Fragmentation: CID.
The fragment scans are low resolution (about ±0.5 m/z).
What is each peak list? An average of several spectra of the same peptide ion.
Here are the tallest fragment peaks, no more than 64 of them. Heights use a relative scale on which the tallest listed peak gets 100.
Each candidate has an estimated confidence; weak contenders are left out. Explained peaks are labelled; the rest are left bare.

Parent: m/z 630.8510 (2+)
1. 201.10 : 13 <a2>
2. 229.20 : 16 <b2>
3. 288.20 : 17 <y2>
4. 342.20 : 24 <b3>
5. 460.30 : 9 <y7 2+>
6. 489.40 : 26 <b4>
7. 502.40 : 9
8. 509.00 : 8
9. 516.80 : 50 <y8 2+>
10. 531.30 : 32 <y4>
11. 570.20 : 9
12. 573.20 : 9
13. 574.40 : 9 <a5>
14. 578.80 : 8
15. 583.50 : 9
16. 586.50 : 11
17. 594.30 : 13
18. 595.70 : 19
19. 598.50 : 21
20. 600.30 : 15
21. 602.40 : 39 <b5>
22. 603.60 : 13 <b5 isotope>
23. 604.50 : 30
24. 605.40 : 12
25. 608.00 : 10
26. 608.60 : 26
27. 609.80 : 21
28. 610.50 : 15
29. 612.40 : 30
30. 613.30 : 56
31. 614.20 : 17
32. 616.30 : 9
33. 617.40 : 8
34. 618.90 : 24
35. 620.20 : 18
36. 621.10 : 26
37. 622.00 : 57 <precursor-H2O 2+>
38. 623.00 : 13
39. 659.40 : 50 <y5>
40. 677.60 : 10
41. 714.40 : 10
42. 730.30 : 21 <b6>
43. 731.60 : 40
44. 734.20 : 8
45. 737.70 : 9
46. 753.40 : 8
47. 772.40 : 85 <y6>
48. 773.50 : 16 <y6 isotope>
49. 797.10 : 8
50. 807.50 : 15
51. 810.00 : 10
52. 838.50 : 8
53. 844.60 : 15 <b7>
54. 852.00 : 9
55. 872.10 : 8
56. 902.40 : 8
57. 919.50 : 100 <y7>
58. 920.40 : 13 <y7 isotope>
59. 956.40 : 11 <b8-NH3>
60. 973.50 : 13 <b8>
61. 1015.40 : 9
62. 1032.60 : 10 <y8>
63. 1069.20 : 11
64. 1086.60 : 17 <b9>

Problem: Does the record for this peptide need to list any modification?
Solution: No, none.

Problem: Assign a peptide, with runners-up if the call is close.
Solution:
#1 DLLFLQNELR (99%)

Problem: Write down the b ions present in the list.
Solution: b2, b3, b4, b5, b6, b7, b8 and b9.

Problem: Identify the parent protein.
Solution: Tuberous sclerosis 1 protein homolog (tsc1, Q09778), residues 553 to 562.